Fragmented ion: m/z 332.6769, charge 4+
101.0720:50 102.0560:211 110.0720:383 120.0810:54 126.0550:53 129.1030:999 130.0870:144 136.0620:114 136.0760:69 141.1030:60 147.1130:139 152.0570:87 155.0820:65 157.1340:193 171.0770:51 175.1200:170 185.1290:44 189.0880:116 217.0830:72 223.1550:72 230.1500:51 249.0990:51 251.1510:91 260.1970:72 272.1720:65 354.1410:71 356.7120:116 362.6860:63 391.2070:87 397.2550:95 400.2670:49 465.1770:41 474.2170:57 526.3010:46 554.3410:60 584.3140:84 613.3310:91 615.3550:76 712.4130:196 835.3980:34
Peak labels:
imm Q 101.0720
imm E 102.0560
imm H 110.0720
y1-H2O 129.1030
y1-NH3 130.0870
y1 147.1130
y2 260.1970
internal SEH 354.1410
y6-NH3(2+) 362.6860
y3 397.2550
internal KSEE 474.2170
y4 526.3010
y5 613.3310
Sequence: LKSEEQSEHLK
ID confidence: confident, 99%
Alternatives: none found
Modified residues: none | Formula: C56H94N16O21 | Mass error: +0.4 ppm | Intensity explained: 52% | Backbone bonds with an ion: 5 of 10 | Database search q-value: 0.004 | Organism: Neurospora crassa | Neutral mass: 1326.678 Da | Residues the ladder does not order: L1-Q6

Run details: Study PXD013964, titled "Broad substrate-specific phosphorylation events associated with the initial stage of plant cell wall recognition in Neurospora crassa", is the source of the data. Sample: Neurospora crassa. Sample details: strain: FGSC 2489; genotype: wild type; medium: Vogel's salts, pre-grown on 2% sucrose; treatment: D-xylose; dose: 2 mM; time: 2 minute. Proteolysis: trypsin. These spectra were measured on Q Exactive.